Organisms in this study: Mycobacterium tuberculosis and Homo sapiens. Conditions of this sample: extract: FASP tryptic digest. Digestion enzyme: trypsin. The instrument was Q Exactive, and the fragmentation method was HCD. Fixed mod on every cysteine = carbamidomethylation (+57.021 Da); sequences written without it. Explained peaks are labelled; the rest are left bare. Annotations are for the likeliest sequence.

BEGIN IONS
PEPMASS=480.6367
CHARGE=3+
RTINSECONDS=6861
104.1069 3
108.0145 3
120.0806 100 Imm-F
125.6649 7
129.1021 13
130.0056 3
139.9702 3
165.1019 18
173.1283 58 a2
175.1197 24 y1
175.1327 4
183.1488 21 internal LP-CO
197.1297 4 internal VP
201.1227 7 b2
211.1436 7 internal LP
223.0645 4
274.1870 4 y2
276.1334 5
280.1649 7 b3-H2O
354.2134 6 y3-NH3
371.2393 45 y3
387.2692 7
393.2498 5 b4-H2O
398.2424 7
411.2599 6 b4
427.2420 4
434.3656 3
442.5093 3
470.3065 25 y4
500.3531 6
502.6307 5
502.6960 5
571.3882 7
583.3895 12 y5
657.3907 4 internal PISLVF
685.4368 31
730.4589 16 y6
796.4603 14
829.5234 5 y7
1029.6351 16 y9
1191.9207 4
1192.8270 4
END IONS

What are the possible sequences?
SLPISLVFLVPVR
Estimated confidence: 99%

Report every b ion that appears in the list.
b2 and b4.

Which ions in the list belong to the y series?
y1, y2, y3, y4, y5, y6, y7 and y9.